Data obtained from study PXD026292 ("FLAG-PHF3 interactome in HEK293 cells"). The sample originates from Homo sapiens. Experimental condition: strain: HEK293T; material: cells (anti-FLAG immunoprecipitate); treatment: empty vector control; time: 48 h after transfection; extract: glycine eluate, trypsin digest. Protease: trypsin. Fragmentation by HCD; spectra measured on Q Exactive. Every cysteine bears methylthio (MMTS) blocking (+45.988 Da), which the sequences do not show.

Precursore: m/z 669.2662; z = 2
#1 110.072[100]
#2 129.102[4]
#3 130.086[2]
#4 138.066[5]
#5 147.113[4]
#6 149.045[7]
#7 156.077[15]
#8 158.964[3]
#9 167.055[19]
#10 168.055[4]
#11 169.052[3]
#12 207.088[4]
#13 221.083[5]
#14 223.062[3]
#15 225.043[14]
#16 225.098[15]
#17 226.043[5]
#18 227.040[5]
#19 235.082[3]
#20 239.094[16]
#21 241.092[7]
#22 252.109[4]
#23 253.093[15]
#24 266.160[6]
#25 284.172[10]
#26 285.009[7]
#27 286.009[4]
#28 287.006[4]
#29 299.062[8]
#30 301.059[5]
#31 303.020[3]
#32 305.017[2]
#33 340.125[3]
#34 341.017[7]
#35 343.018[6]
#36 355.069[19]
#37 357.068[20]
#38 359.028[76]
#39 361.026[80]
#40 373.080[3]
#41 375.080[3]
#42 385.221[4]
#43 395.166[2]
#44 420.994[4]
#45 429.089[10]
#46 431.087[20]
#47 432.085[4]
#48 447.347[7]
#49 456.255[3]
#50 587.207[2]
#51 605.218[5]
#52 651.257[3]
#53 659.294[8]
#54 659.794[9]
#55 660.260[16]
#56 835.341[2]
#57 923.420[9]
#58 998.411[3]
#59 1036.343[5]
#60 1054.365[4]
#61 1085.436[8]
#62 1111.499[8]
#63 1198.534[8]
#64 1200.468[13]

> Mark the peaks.
y1 147.113, y2 284.172, y3 385.221, y4 456.255, y7 835.341, y8 998.411, y9 1085.436, y10 1200.468, b2 253.093, b3 340.125, b9 1054.365, y1-H2O 129.102, y1-NH3 130.086, y2-H2O 266.160, b2-H2O 235.082, b5-NH3 587.207, b9-H2O 1036.343, a2 225.098, parent-H2O²⁺ 660.260, imm H 110.072

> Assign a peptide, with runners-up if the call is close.
HN[Deamidated]SYTCEATHK (confidence 0.99)

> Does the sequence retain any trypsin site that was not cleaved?
The peptide contains none.

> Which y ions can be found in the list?
y1, y2, y3, y4, y7, y8, y9 and y10.